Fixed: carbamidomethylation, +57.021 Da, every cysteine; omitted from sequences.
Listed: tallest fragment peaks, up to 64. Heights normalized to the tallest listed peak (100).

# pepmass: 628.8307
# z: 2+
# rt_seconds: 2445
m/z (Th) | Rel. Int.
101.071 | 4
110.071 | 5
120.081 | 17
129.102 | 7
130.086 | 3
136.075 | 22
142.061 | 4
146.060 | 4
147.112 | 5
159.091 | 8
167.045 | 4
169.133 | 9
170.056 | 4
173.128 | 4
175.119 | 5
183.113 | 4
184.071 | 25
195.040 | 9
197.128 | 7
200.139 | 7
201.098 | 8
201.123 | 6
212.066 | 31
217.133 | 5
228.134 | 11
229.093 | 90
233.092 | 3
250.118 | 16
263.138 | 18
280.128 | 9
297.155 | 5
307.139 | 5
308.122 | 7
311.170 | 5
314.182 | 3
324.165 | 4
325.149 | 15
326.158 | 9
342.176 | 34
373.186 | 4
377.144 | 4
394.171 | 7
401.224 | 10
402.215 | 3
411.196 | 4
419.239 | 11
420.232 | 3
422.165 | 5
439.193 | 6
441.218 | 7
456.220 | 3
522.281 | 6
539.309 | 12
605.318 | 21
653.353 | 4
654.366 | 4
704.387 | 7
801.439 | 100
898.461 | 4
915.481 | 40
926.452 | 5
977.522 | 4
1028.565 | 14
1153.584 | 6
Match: NNLNPVWRPF
Confidence: 0.99
Formula: C59H85N17O14
Precursor mass error: +0.5 ppm
Explained intensity: 68%
Backbone bonds with an ion: 7 of 9
Taxon: Homo sapiens
Neutral mass: 1255.647 Da
Identified fragments: immonium F (120.081); immonium W (159.091); int(PV-CO) (169.133); int(PV) (197.128); int(NL-CO) (200.139); a2 (201.098); b2-NH3 (212.066); int(NL) (228.134); b2 (229.093); y2 (263.138); int(NPV) (311.170); a3 (314.182); b3-H2O (324.165); b3-NH3 (325.149); b3 (342.176); y6++ (401.224); y3-NH3 (402.215); y3 (419.239); b4-NH3 (439.193); b4 (456.220); int(PVWR) (539.309); y4 (605.318); y5 (704.387); y6 (801.439); y7-NH3 (898.461); y7 (915.481); y8 (1028.565)

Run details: The sample was taken from Homo sapiens. Sample details: run type: fraction series; strain: MHCC97H; material: cells; health: hepatocellular carcinoma; method: Q Exactive, data-dependent LC-MS/MS. Note that fragmentation was by HCD.